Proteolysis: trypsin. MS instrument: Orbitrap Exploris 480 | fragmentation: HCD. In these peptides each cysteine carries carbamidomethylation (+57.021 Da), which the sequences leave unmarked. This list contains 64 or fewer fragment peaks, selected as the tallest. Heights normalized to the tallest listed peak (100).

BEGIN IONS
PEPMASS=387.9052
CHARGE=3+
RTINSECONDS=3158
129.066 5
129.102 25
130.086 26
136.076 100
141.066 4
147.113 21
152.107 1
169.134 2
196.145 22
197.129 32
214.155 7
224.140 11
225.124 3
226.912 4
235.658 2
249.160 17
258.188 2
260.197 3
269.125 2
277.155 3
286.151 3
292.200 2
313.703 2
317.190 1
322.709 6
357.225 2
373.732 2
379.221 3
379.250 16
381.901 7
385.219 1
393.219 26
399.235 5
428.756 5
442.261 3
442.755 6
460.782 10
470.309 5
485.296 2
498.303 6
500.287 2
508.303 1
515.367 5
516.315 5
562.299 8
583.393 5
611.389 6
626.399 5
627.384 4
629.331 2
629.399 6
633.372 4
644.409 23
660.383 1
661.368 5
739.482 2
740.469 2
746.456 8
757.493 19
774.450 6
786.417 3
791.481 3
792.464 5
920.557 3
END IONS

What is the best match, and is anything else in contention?
QLYLERVLK
Conf.: 0.99

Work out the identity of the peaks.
{"129.102": "y1-H2O", "130.086": "y1-NH3", "136.076": "imm(Y)", "147.113": "y1", "214.155": "a2", "224.140": "b2-H2O", "225.124": "b2-NH3", "249.160": "internal LY-CO", "258.188": "y4++", "260.197": "y2", "277.155": "internal LY", "286.151": "internal ER", "313.703": "y5-H2O++", "322.709": "y5++", "379.250": "y6++", "381.901": "p-H2O+++", "385.219": "internal ERV", "393.219": "b6-H2O++", "399.235": "internal LER", "442.755": "b7-H2O++", "460.782": "y7++", "498.303": "internal LERV", "500.287": "b4-H2O", "508.303": "b8++", "515.367": "y4", "562.299": "internal YLER", "626.399": "y5-H2O", "627.384": "y5-NH3", "629.331": "b5-H2O", "644.409": "y5", "739.482": "y6-H2O", "740.469": "y6-NH3", "757.493": "y6", "786.417": "b6-NH3", "920.557": "y7"}

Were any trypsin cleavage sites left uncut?
It contains 1, located after R6.

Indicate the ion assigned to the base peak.
At m/z 136.076: imm(Y), corresponding to the immonium ion of tyrosine.